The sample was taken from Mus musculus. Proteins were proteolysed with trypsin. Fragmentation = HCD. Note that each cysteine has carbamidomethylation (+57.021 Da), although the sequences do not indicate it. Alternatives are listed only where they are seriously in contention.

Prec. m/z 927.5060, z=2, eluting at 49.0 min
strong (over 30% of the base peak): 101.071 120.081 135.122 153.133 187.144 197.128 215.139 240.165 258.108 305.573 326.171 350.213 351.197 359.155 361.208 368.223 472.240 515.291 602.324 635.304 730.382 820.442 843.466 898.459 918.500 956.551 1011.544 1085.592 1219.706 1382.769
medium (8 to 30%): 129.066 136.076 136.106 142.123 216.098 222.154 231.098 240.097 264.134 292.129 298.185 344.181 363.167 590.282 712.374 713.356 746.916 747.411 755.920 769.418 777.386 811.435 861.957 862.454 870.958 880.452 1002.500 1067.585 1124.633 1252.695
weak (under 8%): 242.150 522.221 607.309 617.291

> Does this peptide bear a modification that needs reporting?
Yes: a heavy SILAC label on K6 and a heavy SILAC label on K15.

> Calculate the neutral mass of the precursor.
From (m/z − 1.00728) × 2 we get 1852.997 Da.

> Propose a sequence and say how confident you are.
LTEQYK(+6)ELLQSFQSK(+6) [99%]

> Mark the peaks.
240.165 (y2) | 602.324 (y5) | 1085.592 (y9) | 1219.706 (y10) | 843.466 (y7) | 135.122 (y1-H2O) | 730.382 (y6) | 1382.769 (y11) | 956.551 (y8) | 351.197 (y3-NH3) | 197.128 (b2-H2O) | 215.139 (b2) | 258.108 (int(EQ)) | 350.213 (y3-H2O) | 326.171 (b3-H2O) | 368.223 (y3) | 1011.544 (b8) | 120.081 (immonium F) | 898.459 (b7) | 101.071 (immonium Q) | 359.155 (int(TEQ)) | 515.291 (y4) | 187.144 (a2) | 472.240 (b4) | 153.133 (y1) | 918.500 (precursor-H2O^2+) | 635.304 (b5) | 820.442 (y13^2+) | 870.958 (y14^2+) | 240.097 (int(EQ-H2O)) | 747.411 (y12-NH3^2+) | 880.452 (b7-H2O) | 1124.633 (b9) | 713.356 (y6-NH3) | 298.185 (int(YK(+6))) | 222.154 (y2-H2O) | 811.435 (y13-H2O^2+) | 216.098 (int(QS)) | 363.167 (int(QSF)) | 746.916 (y12-H2O^2+) | 136.076 (immonium Y) | 136.106 (y1-NH3) | 862.454 (y14-NH3^2+) | 1067.585 (y9-H2O) | 231.098 (int(TE)) | 292.129 (int(QY)) | 344.181 (b3) | 712.374 (y6-H2O) | 755.920 (y12^2+) | 769.418 (b6) | 264.134 (int(QY-CO)) | 1252.695 (b10) | 861.957 (y14-H2O^2+) | 617.291 (b5-H2O) | 242.150 (int(LQ)) | 522.221 (int(TEQY)) | 607.309 (a5)

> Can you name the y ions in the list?
y1, y2, y3, y4, y5, y6, y7, y8, y9, y10, y11, y12, y13 and y14.

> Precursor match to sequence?
The error is +0.1 ppm relative to the theoretical m/z of 927.5059.

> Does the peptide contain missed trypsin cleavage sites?
No site was missed.